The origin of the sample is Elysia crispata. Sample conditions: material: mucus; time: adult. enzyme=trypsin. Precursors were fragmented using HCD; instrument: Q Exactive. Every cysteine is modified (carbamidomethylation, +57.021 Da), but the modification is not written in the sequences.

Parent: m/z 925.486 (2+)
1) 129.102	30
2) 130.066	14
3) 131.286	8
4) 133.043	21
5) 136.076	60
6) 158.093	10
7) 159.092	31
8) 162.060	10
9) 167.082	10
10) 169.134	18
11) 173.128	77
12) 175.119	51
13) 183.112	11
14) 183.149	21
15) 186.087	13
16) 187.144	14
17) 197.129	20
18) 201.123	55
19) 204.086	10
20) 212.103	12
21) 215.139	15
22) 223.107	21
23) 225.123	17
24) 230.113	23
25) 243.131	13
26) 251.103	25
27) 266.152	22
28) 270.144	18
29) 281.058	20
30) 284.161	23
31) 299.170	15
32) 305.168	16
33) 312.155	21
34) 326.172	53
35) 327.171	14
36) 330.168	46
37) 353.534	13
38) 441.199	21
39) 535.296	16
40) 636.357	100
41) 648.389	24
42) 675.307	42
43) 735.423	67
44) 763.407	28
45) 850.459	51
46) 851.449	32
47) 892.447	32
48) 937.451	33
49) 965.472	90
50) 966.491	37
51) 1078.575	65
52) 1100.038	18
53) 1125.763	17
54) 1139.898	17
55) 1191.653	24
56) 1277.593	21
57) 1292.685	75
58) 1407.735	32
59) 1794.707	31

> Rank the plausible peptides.
TVELDTLLDDVPVQHR
Assignment confidence: 0.99
Alternative assignments: none

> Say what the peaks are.
y5	636.357
y8	965.472
a2	173.128
y11	1292.685
y6	735.423
y9	1078.575
b2	201.123
y7	850.459
y1	175.119
b3	330.168
y12	1407.735
y10	1191.653
b3-H2O	312.155
internal VP	197.129
internal VP-CO	169.134
internal TL	215.139
internal TL-CO	187.144
b2-H2O	183.112
y1-NH3	158.093

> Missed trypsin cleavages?
There are none.

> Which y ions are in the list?
y1, y5, y6, y7, y8, y9, y10, y11 and y12.

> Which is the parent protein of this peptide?
Actin-modulator (RRG08_019430, A0AAE1D960), residues 111 to 126.

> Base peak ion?
Peak at m/z 636.357, assigned y5: the last 5 residues (PVQHR), charge 1+.